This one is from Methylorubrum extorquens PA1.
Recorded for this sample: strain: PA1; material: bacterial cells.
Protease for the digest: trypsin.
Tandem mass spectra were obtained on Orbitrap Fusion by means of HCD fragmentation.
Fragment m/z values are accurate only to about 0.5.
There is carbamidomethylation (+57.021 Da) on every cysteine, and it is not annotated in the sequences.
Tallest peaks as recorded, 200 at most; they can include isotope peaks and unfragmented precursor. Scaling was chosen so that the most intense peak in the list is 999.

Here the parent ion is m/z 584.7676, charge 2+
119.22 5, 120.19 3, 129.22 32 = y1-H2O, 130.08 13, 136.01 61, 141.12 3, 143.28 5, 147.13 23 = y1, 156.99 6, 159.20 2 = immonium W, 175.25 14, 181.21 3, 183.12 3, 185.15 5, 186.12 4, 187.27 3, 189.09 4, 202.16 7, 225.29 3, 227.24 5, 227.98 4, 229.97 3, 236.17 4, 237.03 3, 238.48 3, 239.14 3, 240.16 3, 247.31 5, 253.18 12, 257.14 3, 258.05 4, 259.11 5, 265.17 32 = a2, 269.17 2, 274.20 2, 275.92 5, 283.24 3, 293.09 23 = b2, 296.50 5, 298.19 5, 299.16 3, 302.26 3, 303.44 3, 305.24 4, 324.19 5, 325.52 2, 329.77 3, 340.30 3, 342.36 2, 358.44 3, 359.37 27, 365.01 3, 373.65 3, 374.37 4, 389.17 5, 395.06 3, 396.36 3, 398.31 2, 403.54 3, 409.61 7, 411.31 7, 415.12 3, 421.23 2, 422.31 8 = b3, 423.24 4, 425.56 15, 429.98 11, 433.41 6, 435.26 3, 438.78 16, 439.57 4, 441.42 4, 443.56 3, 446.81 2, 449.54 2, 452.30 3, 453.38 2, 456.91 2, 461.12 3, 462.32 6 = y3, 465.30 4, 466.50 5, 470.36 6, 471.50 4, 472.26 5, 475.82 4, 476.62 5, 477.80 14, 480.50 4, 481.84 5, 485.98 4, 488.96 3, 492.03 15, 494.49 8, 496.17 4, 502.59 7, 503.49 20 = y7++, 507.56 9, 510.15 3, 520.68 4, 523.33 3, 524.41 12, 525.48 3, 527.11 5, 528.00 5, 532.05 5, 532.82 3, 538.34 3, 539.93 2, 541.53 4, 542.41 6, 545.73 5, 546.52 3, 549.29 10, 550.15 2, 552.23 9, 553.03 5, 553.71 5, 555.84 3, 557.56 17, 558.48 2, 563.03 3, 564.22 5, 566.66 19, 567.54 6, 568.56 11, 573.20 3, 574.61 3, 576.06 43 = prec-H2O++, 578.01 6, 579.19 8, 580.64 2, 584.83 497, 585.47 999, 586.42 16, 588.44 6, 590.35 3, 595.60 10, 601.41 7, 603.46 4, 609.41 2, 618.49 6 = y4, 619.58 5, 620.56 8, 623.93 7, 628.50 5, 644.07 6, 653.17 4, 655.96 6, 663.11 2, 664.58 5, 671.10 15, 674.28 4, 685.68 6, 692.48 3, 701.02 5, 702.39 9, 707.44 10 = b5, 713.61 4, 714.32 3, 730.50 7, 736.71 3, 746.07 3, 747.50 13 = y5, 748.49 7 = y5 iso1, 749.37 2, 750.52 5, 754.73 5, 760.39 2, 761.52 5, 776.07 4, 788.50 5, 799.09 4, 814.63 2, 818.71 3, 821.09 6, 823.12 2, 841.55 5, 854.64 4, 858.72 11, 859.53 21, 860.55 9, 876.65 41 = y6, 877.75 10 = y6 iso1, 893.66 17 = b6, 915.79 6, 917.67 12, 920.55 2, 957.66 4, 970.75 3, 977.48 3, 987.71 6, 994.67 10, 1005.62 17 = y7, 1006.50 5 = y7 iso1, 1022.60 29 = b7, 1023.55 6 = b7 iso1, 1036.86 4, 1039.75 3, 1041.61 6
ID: YEEERWEK
Confidence: 99%
Next best: none found
Elemental formula: C52H73N13O18
Theoretical neutral mass: 1167.5197 Da
Explained intensity: 12%
Bond coverage: 7 of 7
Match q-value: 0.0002
Protein match: Peptide chain release factor 3 (prfC, A0A1S1P0P6)
Residues: 518-525
Precursor neutral mass: 1167.521 Da
Residues whose order the peaks leave open: none